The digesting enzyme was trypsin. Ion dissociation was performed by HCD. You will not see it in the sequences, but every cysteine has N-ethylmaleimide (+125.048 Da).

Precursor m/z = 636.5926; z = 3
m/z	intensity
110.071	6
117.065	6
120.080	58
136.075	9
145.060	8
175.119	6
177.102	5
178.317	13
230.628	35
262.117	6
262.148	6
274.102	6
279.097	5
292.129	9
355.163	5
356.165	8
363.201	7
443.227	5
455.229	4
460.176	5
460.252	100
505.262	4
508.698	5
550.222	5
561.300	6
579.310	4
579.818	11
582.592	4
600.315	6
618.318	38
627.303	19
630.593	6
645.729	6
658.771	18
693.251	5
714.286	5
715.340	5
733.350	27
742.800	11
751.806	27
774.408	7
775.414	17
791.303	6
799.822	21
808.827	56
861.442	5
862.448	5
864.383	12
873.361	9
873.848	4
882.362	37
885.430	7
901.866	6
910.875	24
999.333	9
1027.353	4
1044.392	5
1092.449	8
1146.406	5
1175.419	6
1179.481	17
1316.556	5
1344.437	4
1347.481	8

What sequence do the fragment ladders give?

The precursor, m/z 636.5926 with charge state 3+, has neutral mass 1906.756 Da.

y ions: C-terminus first, starting mass water plus a proton (19.018):
y1 175.119: +156.101 = R
y2 262.148: +87.029 = S
y3 363.201: +101.053 = T
y4 460.252: +97.051 = P
y5 561.300: +101.048 = T
y6 618.318: +57.018 = G
y7 733.350: +115.032 = D
y8 864.383: +131.033 = M
y9 1092.449: +228.066 = C(+125.05)
y10 1179.481: +87.032 = S
y11 1316.556: +137.075 = H
Delta mass, final y ion to intact peptide (MH+): 591.21 = a gap (residues unknown)

Beginning at a proton (1.007), read the b ions from the N-terminus:
b2 145.060: +144.053 = a gap consistent with G + S
b3 292.129: +147.069 = F
b ion 1044.392: +752.263 = a gap (residues unknown)
b ion 1175.419: +131.027 = M
b ion 1347.481: +172.062 = a gap consistent with D + G

Across the two ladders, b 292.129 to the complement of y 1316.556: 300.09 = a gap (residues unknown)

What the steps support is (144.053 Da)F(300.09 Da)HSCMDGTPTSR; they leave the rest open.

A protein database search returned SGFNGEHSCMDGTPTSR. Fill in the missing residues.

- SG: calculated 144.053, observed 144.053
- NGE: calculated 300.107, observed 300.09
Peptide mass: 1906.757 Da (calculated).

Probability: 0.99
Explained peaks: 110.071 -> imm(H); 117.065 -> a2; 120.080 -> imm(F); 145.060 -> b2; 175.119 -> y1; 230.628 -> y4(2+); 262.117 -> internal FN; 262.148 -> y2; 274.102 -> internal DGT; 292.129 -> b3; 363.201 -> y3; 443.227 -> y4-NH3; 460.252 -> y4; 561.300 -> y5; 600.315 -> y6-H2O; 618.318 -> y6; 630.593 -> prec-H2O(3+); 645.729 -> b11(2+); 658.771 -> y11(2+); 714.286 -> y12-H2O(2+); 715.340 -> y7-H2O; 733.350 -> y7; 742.800 -> y13-H2O(2+); 751.806 -> y13(2+); 799.822 -> y14-H2O(2+); 808.827 -> y14(2+); 864.383 -> y8; 873.361 -> y15-H2O(2+); 873.848 -> y15-NH3(2+); 882.362 -> y15(2+); 901.866 -> y16-H2O(2+); 910.875 -> y16(2+); 1027.353 -> b9-NH3; 1044.392 -> b9; 1092.449 -> y9; 1175.419 -> b10; 1179.481 -> y10; 1316.556 -> y11; 1347.481 -> b12